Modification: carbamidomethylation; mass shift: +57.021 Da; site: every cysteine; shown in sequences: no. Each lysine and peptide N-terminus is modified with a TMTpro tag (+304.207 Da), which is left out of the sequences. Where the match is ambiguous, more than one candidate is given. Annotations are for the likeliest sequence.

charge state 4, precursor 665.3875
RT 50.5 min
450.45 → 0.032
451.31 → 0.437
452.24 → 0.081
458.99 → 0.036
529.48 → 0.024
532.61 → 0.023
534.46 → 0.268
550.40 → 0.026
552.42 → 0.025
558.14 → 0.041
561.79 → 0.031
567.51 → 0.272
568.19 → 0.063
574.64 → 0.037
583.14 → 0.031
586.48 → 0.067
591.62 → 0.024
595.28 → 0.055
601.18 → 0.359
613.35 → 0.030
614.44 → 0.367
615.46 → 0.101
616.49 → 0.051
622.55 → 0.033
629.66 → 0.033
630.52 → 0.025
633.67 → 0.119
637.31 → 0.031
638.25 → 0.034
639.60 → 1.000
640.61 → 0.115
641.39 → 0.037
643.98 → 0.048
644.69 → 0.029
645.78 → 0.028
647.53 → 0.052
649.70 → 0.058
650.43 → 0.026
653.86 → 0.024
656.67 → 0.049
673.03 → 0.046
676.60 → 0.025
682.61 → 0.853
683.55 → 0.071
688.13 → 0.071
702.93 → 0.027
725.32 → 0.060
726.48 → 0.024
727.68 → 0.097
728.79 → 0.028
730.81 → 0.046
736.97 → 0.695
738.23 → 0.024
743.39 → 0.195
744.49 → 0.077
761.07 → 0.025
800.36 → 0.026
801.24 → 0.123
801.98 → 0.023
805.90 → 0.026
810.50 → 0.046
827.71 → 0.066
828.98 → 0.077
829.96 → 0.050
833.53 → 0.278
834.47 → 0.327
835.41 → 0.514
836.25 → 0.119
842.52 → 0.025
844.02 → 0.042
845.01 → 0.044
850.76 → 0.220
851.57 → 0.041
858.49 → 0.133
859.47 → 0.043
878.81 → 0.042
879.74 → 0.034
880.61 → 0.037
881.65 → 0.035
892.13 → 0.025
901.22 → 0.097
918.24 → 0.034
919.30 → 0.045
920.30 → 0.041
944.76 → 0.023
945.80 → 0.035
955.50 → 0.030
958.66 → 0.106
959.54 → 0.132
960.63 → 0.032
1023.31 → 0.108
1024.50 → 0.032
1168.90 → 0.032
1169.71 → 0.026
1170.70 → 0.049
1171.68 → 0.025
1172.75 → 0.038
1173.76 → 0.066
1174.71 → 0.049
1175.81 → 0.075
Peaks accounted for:
mz,ion
451.31,y1
614.44,y2
743.39,y3
858.49,y4
959.54,y5
801.24,b9 2+
534.46,b9 3+
850.76,b10 2+
567.51,b10 3+
901.22,b11 2+
601.18,b11 3+
958.66,b12 2+
639.60,b12 3+
1023.31,b13 2+
682.61,b13 3+
727.68,b8-H2O 2+ or y14-H2O 3+
452.24,y1 isotope
615.46,y2 isotope
744.49,y3 isotope
859.47,y4 isotope
960.63,y5 isotope
Proposed peptides: {"RSPSKPLPEVTDEYK": 0.99}
Molecular formula: C101[13C]21H199N23[15N]6O35
Monoisotopic mass: 2657.5210 Da
Matched intensity: 51%
Bond coverage: 6 of 14
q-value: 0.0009
Species: Homo sapiens

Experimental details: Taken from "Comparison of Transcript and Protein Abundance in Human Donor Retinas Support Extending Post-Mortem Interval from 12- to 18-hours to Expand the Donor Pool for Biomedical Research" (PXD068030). The sample was taken from Homo sapiens. Sample conditions: material: retina (macular punch inferior to fovea); mixed in multiplex: post-mortem interval 12 h and 18 h, 7 donors; fraction: high pH fraction 26% acetonitrile. Proteins were subjected to digestion with trypsin. The measurements used Orbitrap Eclipse as the mass spectrometer and CID for fragmentation. Fragment tolerance: 0.5 m/z.